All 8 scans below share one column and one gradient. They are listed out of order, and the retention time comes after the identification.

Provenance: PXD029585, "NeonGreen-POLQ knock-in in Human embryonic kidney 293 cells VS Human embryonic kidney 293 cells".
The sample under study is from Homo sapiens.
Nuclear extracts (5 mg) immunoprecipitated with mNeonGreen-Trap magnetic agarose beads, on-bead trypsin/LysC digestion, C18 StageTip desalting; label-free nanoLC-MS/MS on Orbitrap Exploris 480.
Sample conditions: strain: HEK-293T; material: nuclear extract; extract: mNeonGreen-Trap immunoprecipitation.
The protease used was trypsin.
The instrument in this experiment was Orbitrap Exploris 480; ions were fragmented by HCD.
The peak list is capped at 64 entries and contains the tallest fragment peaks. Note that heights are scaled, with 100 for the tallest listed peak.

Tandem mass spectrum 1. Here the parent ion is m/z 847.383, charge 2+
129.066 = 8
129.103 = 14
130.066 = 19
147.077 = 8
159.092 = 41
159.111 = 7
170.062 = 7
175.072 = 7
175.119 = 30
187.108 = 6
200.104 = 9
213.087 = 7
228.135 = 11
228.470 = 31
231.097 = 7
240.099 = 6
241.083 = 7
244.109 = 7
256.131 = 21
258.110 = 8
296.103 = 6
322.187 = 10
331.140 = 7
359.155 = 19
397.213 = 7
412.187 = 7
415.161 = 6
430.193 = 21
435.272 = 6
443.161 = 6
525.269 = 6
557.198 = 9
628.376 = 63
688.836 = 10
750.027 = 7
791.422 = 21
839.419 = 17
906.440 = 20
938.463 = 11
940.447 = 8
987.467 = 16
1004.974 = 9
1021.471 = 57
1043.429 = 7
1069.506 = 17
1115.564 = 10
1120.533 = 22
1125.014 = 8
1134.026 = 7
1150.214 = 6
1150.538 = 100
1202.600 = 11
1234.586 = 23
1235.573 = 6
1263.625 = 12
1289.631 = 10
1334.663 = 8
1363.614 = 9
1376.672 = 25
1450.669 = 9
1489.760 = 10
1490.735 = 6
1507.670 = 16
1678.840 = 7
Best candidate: WGSENVDDNNQLFR
Reliability: confident, 99%
Fragment ions:
159.09	immonium W
175.12	y1
244.11	b2
322.19	y2
331.14	b3
430.19	internal SENV
435.27	y3
557.20	b5-NH3
791.42	y6
906.44	y7
1021.47	y8
1120.53	y9
1234.59	y10
1363.61	y11
1450.67	y12
1507.67	y13
Likely also present: SSVQEECVSTISSSKDEDPLAATR (3+), giving b2 175.07, y6 628.38, y10 1115.56, y11 1202.60, y12 1289.63, y13 1376.67, y14 1489.76
Eluted at 59.9 min

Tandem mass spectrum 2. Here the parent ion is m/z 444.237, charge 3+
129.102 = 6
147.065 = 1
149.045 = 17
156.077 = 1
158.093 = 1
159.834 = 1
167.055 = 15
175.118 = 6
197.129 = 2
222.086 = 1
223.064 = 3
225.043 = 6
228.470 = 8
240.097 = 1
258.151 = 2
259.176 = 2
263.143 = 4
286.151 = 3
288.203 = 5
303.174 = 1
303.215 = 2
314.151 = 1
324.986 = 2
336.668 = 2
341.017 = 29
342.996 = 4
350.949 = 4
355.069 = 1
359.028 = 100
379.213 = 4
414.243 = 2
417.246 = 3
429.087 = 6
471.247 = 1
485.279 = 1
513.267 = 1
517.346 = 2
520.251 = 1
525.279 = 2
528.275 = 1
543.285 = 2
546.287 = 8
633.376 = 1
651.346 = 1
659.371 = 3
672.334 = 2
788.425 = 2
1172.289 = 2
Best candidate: REKEELEEIR
Reliability: confident, 99%
Fragment ions:
158.09	y1-NH3
175.12	y1
263.14	b4-H2O++
286.15	b2
288.20	y2
336.67	b5++
414.24	b3
417.25	y3
525.28	b4-H2O
528.28	y4-H2O
543.29	b4
546.29	y4
659.37	y5
672.33	b5
788.43	y6
Eluted at 23.7 min

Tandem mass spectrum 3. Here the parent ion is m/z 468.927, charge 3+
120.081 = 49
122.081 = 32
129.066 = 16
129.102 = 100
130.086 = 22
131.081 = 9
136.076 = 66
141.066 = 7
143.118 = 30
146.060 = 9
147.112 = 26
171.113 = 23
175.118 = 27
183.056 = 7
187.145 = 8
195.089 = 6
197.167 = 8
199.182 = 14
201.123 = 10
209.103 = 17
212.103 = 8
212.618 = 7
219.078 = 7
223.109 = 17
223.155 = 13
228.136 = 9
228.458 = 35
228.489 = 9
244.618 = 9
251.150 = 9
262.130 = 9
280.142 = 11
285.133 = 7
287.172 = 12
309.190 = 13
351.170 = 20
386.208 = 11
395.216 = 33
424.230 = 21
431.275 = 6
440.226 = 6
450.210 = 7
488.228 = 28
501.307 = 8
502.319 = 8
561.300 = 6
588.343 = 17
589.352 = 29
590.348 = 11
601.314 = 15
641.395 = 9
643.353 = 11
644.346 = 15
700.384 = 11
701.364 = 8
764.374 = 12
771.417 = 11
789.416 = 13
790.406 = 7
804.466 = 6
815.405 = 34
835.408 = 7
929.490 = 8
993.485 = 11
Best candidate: KLGLGTAYIHGM(ox)K
Reliability: confident, 99%
Fragment ions:
129.10	y1-H2O
130.09	y1-NH3
136.08	immonium Y
147.11	y1
212.62	y4-CH4SO++
228.14	internal GLG
244.62	y4++
287.17	y3-CH4SO
351.17	y3
424.23	y4-CH4SO
488.23	y4
601.31	y5
641.40	b7
764.37	y6
771.42	y7-CH4SO
804.47	b8
835.41	y7
929.49	y9-CH4SO
993.49	y9
Eluted at 34.0 min

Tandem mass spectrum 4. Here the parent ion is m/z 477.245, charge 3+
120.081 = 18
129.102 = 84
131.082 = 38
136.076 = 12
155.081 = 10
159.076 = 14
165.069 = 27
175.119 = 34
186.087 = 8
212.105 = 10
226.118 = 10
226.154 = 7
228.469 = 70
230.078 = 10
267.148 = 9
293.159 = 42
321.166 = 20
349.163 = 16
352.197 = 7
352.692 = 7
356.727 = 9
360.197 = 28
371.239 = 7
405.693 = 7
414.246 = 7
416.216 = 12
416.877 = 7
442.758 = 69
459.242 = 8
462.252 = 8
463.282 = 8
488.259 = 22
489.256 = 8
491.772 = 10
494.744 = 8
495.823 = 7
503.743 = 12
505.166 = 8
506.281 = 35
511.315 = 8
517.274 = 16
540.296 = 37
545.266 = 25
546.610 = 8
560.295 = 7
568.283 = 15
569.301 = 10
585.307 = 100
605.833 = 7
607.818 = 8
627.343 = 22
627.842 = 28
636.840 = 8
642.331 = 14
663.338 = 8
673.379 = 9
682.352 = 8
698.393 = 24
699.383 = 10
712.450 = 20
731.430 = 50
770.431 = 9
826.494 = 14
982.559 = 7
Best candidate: M(ox)QNDVKLPQGQR
Reliability: confident, 99%
Fragment ions:
175.12	y1
212.11	b2-CH4SO
293.16	y5++
360.20	y3
463.28	y8++
488.26	y4
505.17	b4
568.28	y5-NH3
569.30	y10-NH3++
585.31	y5
698.39	y6
826.49	y7
Eluted at 25.0 min

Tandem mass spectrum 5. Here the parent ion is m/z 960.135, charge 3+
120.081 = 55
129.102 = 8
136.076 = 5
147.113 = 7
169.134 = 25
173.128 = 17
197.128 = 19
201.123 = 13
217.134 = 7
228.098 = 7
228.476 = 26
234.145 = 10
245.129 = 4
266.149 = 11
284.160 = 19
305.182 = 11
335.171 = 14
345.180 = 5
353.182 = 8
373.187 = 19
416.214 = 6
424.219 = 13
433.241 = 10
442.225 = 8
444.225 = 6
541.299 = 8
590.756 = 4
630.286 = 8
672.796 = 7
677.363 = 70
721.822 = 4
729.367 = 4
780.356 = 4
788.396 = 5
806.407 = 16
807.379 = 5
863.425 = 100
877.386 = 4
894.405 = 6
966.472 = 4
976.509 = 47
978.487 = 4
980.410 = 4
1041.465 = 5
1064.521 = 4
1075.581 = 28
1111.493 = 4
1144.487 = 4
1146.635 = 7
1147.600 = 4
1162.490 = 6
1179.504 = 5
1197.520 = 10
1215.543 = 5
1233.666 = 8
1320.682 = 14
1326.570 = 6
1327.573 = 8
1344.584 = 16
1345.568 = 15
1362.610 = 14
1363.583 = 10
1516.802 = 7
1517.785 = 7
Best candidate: SIFGSSNNSFSSFPVSSAVLGEPFQASK
Reliability: confident, 99%
Fragment ions:
120.08	immonium F
129.10	y1-H2O
147.11	y1
169.13	internal PV-CO
173.13	a2
197.13	internal PV
201.12	b2
217.13	internal FP-CO
234.15	y2
245.13	internal FP
266.15	internal PVS-H2O
284.16	internal PVS
305.18	y3
345.18	internal VSSA
373.19	internal PFQ
416.21	y4-NH3
433.24	y4
444.23	internal PFQA
541.30	internal PVSSAV
677.36	y6
788.40	y7-H2O
806.41	y7
863.43	y8
894.41	b9
976.51	y9
1041.47	b10
1075.58	y10
1197.52	b12-H2O
1320.68	y13
1344.58	b13-H2O
1345.57	b13-NH3
1362.61	b13
1516.80	y15
Eluted at 92.8 min

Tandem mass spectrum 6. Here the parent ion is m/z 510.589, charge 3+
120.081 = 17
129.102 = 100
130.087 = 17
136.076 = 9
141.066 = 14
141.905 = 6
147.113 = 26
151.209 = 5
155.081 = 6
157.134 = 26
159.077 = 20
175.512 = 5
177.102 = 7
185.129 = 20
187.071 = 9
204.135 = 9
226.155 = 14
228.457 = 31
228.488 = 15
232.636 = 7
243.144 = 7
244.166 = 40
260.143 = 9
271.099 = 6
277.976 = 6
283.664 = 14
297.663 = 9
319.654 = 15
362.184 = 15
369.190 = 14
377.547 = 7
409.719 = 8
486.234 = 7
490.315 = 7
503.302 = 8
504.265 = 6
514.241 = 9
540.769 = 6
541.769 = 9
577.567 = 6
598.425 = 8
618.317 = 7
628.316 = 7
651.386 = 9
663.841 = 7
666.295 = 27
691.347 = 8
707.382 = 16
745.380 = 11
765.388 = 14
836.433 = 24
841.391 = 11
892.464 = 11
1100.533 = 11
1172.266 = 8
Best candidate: GEADRHVFDMKPK
Reliability: confident, 99%
Fragment ions:
120.08	immonium F
129.10	y1-H2O
130.09	y1-NH3
147.11	y1
159.08	a2
187.07	b2
226.16	y2-H2O
244.17	y2
503.30	y4
514.24	b9++
618.32	y5
628.32	y10-NH3++
663.84	y11-NH3++
666.30	b6
765.39	y6
Eluted at 26.7 min

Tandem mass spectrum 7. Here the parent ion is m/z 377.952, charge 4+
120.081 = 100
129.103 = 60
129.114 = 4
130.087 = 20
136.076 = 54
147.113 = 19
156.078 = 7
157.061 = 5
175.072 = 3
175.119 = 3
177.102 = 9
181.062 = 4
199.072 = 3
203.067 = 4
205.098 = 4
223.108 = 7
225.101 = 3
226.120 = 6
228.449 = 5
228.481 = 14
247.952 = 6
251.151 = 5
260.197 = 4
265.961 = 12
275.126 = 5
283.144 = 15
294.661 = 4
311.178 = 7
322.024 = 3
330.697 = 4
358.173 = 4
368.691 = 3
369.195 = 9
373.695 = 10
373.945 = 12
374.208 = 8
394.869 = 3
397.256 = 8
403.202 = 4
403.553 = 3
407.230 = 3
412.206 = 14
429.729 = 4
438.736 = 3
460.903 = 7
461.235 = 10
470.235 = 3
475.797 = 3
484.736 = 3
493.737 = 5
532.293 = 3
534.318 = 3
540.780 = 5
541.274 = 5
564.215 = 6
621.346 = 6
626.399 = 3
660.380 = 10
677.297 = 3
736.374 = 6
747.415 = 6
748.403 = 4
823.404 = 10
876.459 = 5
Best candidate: KGDKGFESPRPYK
Reliability: confident, 99%
Fragment ions:
120.08	immonium F
129.10	y1-H2O
129.11	immonium R
130.09	y1-NH3
136.08	immonium Y
147.11	y1
177.10	internal GF-CO
205.10	internal GF
283.14	b3-H2O
330.70	y5++
358.17	internal GDKG
373.70	precursor-NH3++++
373.95	precursor-NH3++++ M+1
374.21	y6++
403.55	y10+++
407.23	y3
429.73	y7-H2O++
438.74	y7++
460.90	y12+++
461.24	y12+++ M+1
470.24	internal ESPR
540.78	y9++
660.38	y5
747.42	y6
876.46	y7
Likely also present: FYSDSHHLK (3+), giving y2 260.20, y3 397.26, y4 534.32, y5 621.35, y6 736.37, y7 823.40
Eluted at 16.1 min

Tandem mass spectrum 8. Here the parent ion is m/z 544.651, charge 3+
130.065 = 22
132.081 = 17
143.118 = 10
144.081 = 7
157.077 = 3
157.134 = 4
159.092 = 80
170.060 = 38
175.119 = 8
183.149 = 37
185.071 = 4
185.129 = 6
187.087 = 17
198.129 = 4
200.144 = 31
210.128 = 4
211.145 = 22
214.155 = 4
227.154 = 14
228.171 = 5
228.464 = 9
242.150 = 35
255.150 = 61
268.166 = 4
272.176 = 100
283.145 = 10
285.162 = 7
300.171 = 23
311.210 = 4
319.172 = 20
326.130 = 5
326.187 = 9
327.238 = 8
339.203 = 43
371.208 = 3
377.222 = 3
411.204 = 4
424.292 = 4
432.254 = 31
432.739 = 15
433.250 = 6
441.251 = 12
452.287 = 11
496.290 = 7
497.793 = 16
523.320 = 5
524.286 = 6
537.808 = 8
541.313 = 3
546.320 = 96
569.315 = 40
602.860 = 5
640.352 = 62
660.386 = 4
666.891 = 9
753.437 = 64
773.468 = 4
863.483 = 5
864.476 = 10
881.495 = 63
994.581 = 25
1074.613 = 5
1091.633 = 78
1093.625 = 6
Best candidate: WLAGLPLQLAHLGSR
Reliability: confident, 99%
Fragment ions:
157.13	internal LA-CO
159.09	immonium W
175.12	y1
183.15	internal LP-CO
185.13	internal LA
211.15	internal LP
214.16	internal LQ-CO
242.15	internal LQ
268.17	internal GLP
272.18	a2
285.16	y5++
300.17	b2
319.17	y3
339.20	internal PLQ
371.21	b3
377.22	y7++
432.25	y4
432.74	y8-NH3++
441.25	y8++
452.29	internal LPLQ
497.79	y9++
523.32	internal PLQLA
537.81	y10-NH3++
541.31	b5
546.32	y10++
569.32	y5
602.86	y11++
640.35	y6
660.39	internal PLQLAH
666.89	y13++
753.44	y7
863.48	y8-H2O
864.48	y8-NH3
881.50	y8
994.58	y9
1074.61	y10-NH3
1091.63	y10
Eluted at 79.4 min